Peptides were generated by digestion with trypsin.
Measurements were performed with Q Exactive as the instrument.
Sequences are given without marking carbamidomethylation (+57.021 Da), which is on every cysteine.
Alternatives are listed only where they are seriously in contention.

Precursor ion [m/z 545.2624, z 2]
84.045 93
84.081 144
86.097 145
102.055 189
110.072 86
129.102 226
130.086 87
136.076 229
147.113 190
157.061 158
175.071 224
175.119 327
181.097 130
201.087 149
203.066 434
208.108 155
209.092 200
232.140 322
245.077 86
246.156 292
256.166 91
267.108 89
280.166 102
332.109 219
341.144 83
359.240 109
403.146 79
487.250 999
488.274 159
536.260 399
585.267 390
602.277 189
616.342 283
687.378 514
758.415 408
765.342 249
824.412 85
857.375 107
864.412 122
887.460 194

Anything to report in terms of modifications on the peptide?
No.

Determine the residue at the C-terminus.
R, arginine.

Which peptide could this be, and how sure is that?
- SDEAAQEALR | firm, 99%

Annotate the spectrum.
175.119 y1, 359.240 y3, 616.342 y5, 687.378 y6, 758.415 y7, 887.460 y8, 203.066 b2, 332.109 b3, 403.146 b4, 175.071 a2, 536.260 parent-H2O^2+, 84.045 Imm-E-H2O, 86.097 Imm-L/I, 102.055 Imm-E

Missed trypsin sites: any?
Zero missed sites.

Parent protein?
Uncharacterized protein (F7D13_04520, A0ABX6EIW3, Methylocystis rosea), residues 66 to 75; the same sequence is also encoded elsewhere (other genes: 1).

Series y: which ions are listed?
y1, y3, y5, y6, y7 and y8.

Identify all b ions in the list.
b2, b3 and b4.